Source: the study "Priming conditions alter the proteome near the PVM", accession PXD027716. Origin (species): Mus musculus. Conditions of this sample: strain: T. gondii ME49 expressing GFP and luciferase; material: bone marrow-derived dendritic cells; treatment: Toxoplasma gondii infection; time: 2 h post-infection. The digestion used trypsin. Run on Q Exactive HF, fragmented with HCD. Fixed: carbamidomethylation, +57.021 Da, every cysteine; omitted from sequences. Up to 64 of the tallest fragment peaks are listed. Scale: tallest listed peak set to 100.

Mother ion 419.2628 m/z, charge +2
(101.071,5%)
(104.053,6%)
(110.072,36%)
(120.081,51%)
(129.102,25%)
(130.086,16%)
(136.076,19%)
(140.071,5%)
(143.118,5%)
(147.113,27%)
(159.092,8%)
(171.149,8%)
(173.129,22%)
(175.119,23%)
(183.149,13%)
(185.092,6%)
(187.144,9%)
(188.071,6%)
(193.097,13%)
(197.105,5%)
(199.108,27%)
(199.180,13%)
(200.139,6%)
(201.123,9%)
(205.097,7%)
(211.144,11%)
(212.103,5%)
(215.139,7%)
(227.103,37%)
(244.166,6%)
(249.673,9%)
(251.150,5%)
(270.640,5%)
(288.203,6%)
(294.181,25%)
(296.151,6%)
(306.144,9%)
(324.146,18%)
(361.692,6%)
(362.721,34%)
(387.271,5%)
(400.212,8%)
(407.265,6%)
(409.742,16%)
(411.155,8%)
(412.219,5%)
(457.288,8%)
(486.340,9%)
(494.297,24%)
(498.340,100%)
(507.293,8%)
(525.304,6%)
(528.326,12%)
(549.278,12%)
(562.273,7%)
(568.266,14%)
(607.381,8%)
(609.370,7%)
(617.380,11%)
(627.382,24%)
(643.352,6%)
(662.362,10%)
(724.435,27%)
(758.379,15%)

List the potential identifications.
  LPEPLLR: almost certain, 99%

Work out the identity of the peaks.
498.340 y4, 362.721 y6 2+, 724.435 y6, 627.382 y5, 175.119 y1, 183.149 a2, 211.144 b2, 249.673 y4 2+, 609.370 y5-H2O, 288.203 y2

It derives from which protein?
Mucosa-associated lymphoid tissue lymphoma translocation protein 1 homolog (Malt1, Q2TBA3), residues 39 to 45.